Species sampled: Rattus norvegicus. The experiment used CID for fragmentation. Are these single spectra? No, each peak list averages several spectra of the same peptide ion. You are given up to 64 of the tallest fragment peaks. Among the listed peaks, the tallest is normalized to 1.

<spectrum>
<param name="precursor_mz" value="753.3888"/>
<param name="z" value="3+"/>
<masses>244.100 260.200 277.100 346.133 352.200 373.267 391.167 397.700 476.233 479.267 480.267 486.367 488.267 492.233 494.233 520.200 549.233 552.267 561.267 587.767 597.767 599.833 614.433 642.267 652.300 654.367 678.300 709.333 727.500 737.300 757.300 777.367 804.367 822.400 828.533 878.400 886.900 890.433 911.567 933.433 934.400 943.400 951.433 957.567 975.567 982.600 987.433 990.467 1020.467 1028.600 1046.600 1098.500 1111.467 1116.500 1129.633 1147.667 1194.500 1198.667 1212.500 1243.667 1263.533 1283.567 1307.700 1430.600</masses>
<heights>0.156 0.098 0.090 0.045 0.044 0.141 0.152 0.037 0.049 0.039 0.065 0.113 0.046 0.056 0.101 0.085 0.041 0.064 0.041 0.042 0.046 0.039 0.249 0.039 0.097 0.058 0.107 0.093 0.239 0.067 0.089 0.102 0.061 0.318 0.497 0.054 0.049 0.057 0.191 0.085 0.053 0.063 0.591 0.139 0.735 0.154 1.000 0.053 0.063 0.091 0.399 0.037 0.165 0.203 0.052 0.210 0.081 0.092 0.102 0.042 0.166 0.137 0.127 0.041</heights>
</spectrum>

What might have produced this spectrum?
TLHQGDGLEC[Carbamidomethyl]TAM[Oxidation]TIQILLK, probability 99%

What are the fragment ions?
260.20 [y(2)] | 352.20 [b(3)] | 373.27 [y(3)] | 476.23 [b(9)++] | 480.27 [b(4)] | 486.37 [y(4)] | 597.77 [b(11)-H2O++] | 614.43 [y(5)] | 642.27 [b(12)++] | 652.30 [b(6)] | 654.37 [y(11)++] | 709.33 [b(7)] | 727.50 [y(6)] | 757.30 [b(14)-H2O++] | 804.37 [b(8)-H2O] | 822.40 [b(8)] | 828.53 [y(7)] | 878.40 [b(16)-NH3++] | 886.90 [b(16)++] | 933.43 [b(9)-H2O] | 934.40 [b(9)-NH3] | 943.40 [b(17)++] | 951.43 [b(9)] | 957.57 [y(8)-H2O] | 975.57 [y(8)] | 1028.60 [y(9)-H2O] | 1046.60 [y(9)] | 1111.47 [b(10)] | 1129.63 [y(10)-H2O] | 1147.67 [y(10)] | 1194.50 [b(11)-H2O] | 1212.50 [b(11)] | 1283.57 [b(12)] | 1307.70 [y(11)] | 1430.60 [b(13)]

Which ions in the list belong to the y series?
y2, y3, y4, y5, y6, y7, y8, y9, y10 and y11.